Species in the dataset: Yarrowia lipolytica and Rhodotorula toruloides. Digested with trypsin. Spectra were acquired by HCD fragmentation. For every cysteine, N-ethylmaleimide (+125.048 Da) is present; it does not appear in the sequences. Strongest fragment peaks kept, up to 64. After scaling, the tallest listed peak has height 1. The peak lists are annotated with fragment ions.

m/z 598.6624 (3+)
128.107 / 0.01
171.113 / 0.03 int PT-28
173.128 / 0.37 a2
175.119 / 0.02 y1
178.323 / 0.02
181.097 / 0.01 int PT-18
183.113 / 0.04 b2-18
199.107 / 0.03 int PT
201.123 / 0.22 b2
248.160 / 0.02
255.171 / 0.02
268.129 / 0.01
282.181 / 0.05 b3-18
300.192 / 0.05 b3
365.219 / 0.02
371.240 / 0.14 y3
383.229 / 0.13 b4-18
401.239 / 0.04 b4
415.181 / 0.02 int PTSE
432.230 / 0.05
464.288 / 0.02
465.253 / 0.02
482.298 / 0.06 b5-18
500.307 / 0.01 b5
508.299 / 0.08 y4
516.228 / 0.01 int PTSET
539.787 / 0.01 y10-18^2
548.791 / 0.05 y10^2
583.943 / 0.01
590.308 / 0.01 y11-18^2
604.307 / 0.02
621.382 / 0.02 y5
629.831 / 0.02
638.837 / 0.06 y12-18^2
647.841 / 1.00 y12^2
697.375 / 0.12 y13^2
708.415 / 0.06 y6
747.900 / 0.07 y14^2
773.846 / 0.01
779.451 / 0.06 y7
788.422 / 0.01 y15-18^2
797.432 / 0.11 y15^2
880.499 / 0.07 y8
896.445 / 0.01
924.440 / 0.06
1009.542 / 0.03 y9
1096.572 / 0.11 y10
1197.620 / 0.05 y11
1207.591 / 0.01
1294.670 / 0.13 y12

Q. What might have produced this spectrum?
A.
* SIVTVPTSETASLHPVR [99%]

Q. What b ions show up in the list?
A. b2, b3, b4 and b5.

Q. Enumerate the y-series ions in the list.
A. y1, y3, y4, y5, y6, y7, y8, y9, y10, y11, y12, y13, y14 and y15.